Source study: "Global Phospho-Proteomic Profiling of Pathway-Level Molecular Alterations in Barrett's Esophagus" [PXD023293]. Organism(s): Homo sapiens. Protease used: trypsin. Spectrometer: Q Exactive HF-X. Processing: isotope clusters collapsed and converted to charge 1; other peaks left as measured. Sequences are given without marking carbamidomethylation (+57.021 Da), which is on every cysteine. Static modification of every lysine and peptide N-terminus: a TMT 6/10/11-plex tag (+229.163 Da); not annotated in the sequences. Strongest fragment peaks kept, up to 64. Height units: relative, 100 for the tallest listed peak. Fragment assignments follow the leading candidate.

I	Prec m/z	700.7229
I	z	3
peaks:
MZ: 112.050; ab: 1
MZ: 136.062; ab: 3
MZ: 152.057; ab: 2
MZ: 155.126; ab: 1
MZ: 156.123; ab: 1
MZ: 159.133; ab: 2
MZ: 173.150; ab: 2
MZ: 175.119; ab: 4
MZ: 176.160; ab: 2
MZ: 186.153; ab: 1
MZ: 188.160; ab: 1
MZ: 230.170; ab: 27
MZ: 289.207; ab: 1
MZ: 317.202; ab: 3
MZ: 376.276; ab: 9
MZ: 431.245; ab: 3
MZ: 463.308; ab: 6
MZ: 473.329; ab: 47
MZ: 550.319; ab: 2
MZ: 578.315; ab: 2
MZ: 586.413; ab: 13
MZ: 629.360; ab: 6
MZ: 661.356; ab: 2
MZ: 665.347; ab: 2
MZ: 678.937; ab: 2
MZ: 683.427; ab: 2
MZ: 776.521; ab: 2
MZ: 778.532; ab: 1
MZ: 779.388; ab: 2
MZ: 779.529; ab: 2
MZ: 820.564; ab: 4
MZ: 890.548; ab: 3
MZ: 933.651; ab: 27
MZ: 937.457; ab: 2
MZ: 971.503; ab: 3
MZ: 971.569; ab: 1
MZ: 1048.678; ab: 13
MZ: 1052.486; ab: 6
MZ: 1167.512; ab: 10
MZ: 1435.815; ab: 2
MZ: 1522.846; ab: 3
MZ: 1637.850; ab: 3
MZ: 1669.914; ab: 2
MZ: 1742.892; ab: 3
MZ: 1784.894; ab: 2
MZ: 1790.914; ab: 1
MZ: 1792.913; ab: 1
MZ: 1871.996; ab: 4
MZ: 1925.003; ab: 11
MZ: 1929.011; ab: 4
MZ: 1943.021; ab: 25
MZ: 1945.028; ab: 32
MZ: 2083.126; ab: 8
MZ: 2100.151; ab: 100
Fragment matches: 376.276 = y1; 463.308 = y2; 820.564 = y3; 933.651 = y4; 1048.678 = y5; 1435.815 = y9; 1522.846 = y10; 1669.914 = y11; 317.202 = b1; 431.245 = b2; 578.315 = b3; 665.347 = b4; 779.388 = b5; 937.457 = b7; 1052.486 = b8; 1167.512 = b9; 1637.850 = b11; 289.207 = a1; 550.319 = a3; 2100.151 = parent; 230.170 = cleaved tag
Proposed sequence: SNFSNSADDIKSK, probability 0.99
Mods: only the fixed ones
Theoretical neutral mass: 2099.1467 Da
Backbone bonds with an ion: 11 of 12
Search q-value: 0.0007
Taxon: Homo sapiens
Neutral mass: 2099.147 Da